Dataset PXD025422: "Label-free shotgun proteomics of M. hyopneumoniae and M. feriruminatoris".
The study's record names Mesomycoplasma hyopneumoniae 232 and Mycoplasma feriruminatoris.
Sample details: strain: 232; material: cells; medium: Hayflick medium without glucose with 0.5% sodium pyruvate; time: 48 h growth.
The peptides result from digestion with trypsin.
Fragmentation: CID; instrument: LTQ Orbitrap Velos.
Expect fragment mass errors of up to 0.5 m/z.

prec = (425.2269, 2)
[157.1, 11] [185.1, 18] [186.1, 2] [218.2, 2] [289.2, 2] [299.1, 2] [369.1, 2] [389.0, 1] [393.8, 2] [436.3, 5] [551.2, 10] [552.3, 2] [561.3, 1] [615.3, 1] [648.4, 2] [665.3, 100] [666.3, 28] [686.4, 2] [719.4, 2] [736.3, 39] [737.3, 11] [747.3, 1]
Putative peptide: IANDFAAK [firm]
Chemical formula: C38H60N10O12
Monoisotopic mass: 848.4392 Da
Intensity explained: 95%
Bond coverage: 5 of 7
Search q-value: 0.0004
Protein match: Protein p97 cilium adhesin (P97, Q601L9)
Residues: 42-49
Protein's organism: Mesomycoplasma hyopneumoniae
Order not fixed by the main ion series: A6-K8
Assignments: a2 157.1; b2 185.1; y3 289.2; b3 299.1; y4 436.3; y5 551.2; y5 isotope 552.3; y6-NH3 648.4; y6 665.3; y6 isotope 666.3; y7-NH3 719.4; y7 736.3; y7 isotope 737.3